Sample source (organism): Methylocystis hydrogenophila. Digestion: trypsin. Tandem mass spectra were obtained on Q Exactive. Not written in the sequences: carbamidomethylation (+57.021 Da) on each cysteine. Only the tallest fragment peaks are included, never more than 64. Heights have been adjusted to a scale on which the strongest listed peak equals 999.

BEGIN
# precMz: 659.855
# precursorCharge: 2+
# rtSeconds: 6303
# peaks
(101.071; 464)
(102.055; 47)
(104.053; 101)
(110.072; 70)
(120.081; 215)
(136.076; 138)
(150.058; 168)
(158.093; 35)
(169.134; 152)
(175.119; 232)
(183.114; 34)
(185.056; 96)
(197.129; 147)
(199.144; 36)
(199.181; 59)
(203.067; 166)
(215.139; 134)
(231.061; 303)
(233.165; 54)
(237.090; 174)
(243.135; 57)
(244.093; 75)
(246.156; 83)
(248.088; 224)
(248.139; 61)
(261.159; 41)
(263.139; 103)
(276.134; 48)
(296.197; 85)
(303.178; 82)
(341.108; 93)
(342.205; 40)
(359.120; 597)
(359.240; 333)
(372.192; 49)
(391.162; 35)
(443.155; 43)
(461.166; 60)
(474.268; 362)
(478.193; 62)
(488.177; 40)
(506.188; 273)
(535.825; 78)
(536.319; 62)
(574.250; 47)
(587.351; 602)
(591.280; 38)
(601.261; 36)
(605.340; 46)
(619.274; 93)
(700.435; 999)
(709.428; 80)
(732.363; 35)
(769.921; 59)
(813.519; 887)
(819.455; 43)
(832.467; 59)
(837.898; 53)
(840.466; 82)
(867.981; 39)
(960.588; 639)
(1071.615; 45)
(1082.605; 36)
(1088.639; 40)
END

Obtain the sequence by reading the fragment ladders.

Converting the precursor at m/z 659.855 (2+) to neutral mass gives 1317.695 Da.

y ladder as read from the C-terminus, with water plus a proton (19.018) as the base:
y1 175.119: +156.101 = R
y2 246.156: +71.037 = A
y3 359.240: +113.084 = L/I
y4 474.268: +115.028 = D
y5 587.351: +113.083 = L/I
y6 700.435: +113.084 = L/I
y7 813.519: +113.084 = L/I
y8 960.588: +147.069 = F
y9 1088.639: +128.051 = Q
From the end of the y ladder to the whole peptide (MH+): 230.06 = perhaps D + D

Beginning at a proton (1.007), read the b ions from the N-terminus:
b2 231.061: +230.054 = perhaps D + D
b3 359.120: +128.059 = Q
b4 506.188: +147.068 = F
b5 619.274: +113.086 = L/I
b6 732.363: +113.089 = L/I

Partial sequence: {230.054}QFLLLDLAR. Read L as L or I.

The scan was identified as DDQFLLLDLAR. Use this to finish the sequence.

230.054: DD, 230.054 by calculation
Its calculated mass is 1317.693 Da, and the precursor gives 1317.695.

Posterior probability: 0.99
Ions assigned: 700.435 = y6; 813.519 = y7; 960.588 = y8; 587.351 = y5; 359.120 = b3; 101.071 = imm Q; 474.268 = y4; 359.240 = y3; 231.061 = b2; 506.188 = b4; 175.119 = y1; 120.081 = imm F; 203.067 = a2; 341.108 = b3-H2O; 619.274 = b5; 246.156 = y2; 535.825 = y9-H2O²⁺; 244.093 = int. DQ; 536.319 = y9-NH3²⁺; 478.193 = a4; 248.139 = int. QF-CO; 233.165 = int. FL-CO; 276.134 = int. QF; 1071.615 = y9-NH3; 261.159 = int. FL; 488.177 = b4-H2O; 342.205 = y6-NH3²⁺; 1088.639 = y9; 591.280 = a5; 601.261 = b5-H2O; 158.093 = y1-NH3; 732.363 = b6; 391.162 = int. DQF